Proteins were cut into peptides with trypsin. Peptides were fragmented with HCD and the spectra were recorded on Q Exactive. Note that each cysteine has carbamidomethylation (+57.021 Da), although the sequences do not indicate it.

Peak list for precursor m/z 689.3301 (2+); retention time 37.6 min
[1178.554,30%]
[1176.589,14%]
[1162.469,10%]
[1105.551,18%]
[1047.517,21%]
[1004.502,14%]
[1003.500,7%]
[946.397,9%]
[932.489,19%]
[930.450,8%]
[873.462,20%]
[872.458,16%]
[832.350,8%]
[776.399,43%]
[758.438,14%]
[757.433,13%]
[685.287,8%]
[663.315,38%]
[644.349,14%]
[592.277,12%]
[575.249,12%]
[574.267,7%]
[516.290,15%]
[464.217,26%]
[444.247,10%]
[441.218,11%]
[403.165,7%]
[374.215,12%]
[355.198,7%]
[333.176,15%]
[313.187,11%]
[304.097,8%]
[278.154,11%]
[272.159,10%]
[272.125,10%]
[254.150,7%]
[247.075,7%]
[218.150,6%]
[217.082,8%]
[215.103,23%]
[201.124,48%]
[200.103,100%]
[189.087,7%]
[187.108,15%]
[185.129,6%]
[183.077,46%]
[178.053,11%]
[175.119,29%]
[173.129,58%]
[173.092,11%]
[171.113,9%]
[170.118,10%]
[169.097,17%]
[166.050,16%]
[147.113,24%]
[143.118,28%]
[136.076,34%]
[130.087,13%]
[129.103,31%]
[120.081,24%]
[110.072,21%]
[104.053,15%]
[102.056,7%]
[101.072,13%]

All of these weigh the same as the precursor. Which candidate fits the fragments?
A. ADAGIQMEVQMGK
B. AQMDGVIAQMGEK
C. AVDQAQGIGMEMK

Answer B: AQMDGVIAQMGEK. b and y ion matches: 1 for A, 10 for B and 3 for C.

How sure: secure
Peak assignments: 147.113 = y1, 333.176 = y3, 464.217 = y4, 592.277 = y5, 663.315 = y6, 776.399 = y7, 932.489 = y9, 1047.517 = y10, 1178.554 = y11, 200.103 = b2, 129.103 = y1-H2O, 130.087 = y1-NH3, 574.267 = y5-H2O, 575.249 = y5-NH3, 183.077 = b2-NH3, 272.125 = int DGV, 304.097 = int MDG, 313.187 = int IAQ, 403.165 = int MDGV, 101.072 = immonium Q, 102.056 = immonium E, 104.053 = immonium M